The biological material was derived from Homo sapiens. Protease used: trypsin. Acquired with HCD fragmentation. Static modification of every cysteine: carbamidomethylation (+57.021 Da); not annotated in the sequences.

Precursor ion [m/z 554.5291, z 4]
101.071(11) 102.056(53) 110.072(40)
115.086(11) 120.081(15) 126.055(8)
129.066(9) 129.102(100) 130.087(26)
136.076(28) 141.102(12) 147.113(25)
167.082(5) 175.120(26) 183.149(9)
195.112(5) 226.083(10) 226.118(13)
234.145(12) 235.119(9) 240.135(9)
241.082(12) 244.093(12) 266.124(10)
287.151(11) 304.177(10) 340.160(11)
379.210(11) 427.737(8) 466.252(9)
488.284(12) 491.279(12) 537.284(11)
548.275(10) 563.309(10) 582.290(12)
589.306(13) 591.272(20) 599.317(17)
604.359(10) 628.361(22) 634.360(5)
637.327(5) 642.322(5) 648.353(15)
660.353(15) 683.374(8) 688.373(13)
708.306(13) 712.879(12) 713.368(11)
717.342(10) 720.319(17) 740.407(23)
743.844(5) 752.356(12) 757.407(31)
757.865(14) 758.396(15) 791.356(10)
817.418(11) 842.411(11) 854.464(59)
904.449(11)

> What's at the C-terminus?
Lysine, symbol K.

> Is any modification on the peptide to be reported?
Modifications to report: none.

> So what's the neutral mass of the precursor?
The neutral mass is 2214.087 Da, from (m/z − 1.00728) × 4.

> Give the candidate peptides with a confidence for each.
KVNEQLALRNEEAENENSK
Confidence: high, 99%
Runners-up: -

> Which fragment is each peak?
101.07 is immonium Q, 102.06 is immonium E, 129.10 is y(1)-H2O, 130.09 is y(1)-NH3, 147.11 is y(1), 234.15 is y(2), 582.29 is y(15)(3+), 591.27 is y(5), 599.32 is b(5), 648.35 is b(11)(2+), 712.88 is b(12)(2+), 720.32 is y(6), 743.84 is y(13)-NH3(2+), 752.36 is y(13)(2+), 791.36 is y(7)

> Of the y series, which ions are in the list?
y1, y2, y5, y6, y7, y13 and y15.